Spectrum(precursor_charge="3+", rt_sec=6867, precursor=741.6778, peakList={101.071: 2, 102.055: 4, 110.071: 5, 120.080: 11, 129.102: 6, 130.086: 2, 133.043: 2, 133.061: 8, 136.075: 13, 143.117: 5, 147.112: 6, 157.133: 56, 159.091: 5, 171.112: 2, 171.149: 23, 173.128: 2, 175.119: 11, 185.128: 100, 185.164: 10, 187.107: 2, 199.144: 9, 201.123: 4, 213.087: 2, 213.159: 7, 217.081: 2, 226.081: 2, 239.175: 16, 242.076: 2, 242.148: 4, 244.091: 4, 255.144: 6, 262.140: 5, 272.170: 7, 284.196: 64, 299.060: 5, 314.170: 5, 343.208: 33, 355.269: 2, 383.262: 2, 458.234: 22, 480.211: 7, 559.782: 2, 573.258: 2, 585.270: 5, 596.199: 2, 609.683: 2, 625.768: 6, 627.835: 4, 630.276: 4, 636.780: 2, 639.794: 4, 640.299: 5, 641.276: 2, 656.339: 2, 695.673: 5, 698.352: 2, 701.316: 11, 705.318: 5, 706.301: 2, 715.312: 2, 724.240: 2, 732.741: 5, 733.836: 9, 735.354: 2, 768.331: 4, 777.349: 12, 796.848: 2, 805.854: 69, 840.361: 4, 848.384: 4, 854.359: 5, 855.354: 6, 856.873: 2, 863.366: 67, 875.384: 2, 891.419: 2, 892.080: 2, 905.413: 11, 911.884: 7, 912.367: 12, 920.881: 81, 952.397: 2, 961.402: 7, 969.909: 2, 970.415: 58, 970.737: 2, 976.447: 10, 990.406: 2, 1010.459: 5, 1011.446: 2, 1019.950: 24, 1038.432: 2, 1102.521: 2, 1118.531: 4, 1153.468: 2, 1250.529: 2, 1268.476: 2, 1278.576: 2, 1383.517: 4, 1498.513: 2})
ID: ALVIDN[Deamidated]GSGMC[Carbamidomethyl]KAGFAGDDAPR [secure]
Modifications: deamidation on N6 and carbamidomethylation on C11
Formula: C92H147N27O33S2
Theoretical neutral mass: 2222.0096 Da
Mass error: +0.9 ppm
Matched intensity: 47%
Bonds covered: 12 of 21
Precursor neutral mass: 2222.012 Da
Residues whose order the peaks leave open: A1-L2, I4-K12
Peak assignments:
120.080,F immonium
133.043,C(cam) immonium
157.133,a2
175.119,y1
185.128,b2
185.164,internal-LV-CO
213.159,internal-LV
244.091,internal-AGD
255.144,y2-NH3
272.170,y2
284.196,b3
343.208,y3
458.234,y4
480.211,y10-NH3^2
573.258,y5
630.276,y6
701.316,y7
848.384,y8
905.413,y9
961.402,y19-H2O^2
970.415,y19^2
976.447,y10
1011.446,y20-NH3^2
1019.950,y20^2

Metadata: Material from Homo sapiens was analysed. Proteomes of microdissected cells from formalin-fixed paraffin-embedded human colorectal normal mucosa, adenoma and cancer were compared. The design supports comparison of disease groups across patients, with several runs per patient sample. Recorded for this sample: material: colorectal tissue, microdissected cells (FFPE); clinical group: cancer. MS2 fragmentation method: HCD.